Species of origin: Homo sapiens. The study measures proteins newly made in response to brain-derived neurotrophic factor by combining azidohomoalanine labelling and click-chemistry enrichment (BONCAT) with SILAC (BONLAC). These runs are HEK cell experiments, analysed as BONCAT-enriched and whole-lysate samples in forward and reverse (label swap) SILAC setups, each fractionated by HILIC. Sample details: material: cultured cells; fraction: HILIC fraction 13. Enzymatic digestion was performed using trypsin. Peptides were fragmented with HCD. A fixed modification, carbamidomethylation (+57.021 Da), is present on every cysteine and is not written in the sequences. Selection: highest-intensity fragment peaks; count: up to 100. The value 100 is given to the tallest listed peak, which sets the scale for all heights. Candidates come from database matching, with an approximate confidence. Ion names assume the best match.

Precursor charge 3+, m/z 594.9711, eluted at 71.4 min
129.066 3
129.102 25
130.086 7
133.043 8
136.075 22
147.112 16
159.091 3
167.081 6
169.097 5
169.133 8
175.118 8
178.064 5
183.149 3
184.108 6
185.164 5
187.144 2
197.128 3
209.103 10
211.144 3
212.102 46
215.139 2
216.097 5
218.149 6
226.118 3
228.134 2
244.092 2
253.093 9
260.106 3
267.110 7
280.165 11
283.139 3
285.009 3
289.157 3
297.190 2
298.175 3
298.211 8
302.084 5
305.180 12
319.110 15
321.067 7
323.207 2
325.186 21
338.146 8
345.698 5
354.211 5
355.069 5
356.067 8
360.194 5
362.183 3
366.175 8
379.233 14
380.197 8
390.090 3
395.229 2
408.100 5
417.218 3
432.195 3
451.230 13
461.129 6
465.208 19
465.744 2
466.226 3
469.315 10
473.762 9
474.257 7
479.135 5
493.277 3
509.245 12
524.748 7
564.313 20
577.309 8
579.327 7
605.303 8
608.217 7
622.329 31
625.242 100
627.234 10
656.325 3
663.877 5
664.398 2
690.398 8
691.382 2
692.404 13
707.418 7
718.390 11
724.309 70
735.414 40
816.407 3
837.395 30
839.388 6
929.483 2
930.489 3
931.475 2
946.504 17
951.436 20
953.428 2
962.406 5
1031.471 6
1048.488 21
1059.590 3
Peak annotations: y_1 +K 147.112, y_2 +A 218.149, y_3 +S 305.180, y_4 +C 465.208, y_5 +C 625.242, y_6 +V 724.309, y_7 +L 837.395, y_8 +N 951.436, y_9 +P 1048.488, y_9^2 524.748, b_4 509.245, b_5 +I 622.329, b_6 +L 735.414, b_8 +PN 946.504, b_8^2 473.762, b_9 +L 1059.590, y_1-H2O 129.102, y_1-NH3 130.086, y_5-NH3 608.217, y_9-NH3 1031.471, b_2-NH3 226.118, b_5-NH3 605.303, b_6-NH3 718.390, b_8-NH3 929.483, a_6 707.418, internal LP-CO 183.149, internal PN-CO 184.108, internal AH 209.103, internal LP 211.144, internal PN 212.102, internal NL 228.134, internal VC 260.106, internal HE 267.110, internal CC 321.067, internal LPN 325.186, internal AHE 338.146, internal CCS-H2O 390.090, internal CCS 408.100, internal AHEI 451.230, internal CCSA 479.135, internal HEIL 493.277, imm. C(cam) 133.043
Top candidate: (+43.01)-KAHEILPNLVCCSAK
Chance of being right: 99%
Molecular formula: C75H127N23O23S2; Monoisotopic mass: 1781.8917 Da; Intensity explained: 65%; Source protein: T-complex protein 1 subunit theta (CCT8, P50990); Protein positions: 138-152; Protein's organism: Homo sapiens; Measured neutral mass: 1781.891 Da; Order taken from the database: K1-E4